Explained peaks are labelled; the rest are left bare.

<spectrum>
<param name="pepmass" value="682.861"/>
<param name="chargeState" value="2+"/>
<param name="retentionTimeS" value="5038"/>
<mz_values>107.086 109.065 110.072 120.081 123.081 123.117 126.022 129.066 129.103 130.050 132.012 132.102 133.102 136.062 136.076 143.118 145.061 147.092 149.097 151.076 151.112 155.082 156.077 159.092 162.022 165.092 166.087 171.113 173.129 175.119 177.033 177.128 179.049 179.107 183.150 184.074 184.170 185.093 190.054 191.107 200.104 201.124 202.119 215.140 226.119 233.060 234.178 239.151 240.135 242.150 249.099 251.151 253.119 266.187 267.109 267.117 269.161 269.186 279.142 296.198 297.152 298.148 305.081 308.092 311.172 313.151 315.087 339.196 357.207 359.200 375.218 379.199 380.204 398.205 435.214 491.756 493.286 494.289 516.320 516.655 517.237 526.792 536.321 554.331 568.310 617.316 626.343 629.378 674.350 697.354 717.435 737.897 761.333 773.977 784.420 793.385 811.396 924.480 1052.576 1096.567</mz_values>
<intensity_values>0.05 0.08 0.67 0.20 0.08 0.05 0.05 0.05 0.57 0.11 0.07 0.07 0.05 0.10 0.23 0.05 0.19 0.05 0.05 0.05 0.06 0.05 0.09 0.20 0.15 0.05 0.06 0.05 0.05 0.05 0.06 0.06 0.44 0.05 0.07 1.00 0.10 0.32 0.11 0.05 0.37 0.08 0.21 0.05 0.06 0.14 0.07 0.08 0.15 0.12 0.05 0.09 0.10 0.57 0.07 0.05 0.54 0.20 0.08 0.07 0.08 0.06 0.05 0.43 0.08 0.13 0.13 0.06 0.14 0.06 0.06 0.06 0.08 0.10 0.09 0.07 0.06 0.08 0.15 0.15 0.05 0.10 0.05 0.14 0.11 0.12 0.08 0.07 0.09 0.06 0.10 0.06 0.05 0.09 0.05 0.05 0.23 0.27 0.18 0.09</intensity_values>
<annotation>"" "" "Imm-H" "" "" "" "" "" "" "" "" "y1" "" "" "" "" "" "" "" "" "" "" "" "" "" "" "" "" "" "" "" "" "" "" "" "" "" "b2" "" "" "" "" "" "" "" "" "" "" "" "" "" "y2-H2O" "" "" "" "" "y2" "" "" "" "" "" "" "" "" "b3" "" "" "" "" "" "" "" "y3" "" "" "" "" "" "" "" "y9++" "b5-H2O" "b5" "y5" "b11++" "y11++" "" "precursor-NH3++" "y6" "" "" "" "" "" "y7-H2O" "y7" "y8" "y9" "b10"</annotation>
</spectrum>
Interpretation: [Acetyl]-AAQKINEGLEHL - 99%
Modifications: acetylation on the N-terminus; Elemental formula: C59H97N17O20; Theoretical neutral mass: 1363.7096 Da; Backbone bonds with an ion: 10 of 11; Protein's organism: Mus musculus; Precursor neutral mass: 1363.707 Da

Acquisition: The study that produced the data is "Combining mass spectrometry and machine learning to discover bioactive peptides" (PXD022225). The sample under study is from Mus musculus. Digestion enzyme: none used. These are HCD spectra.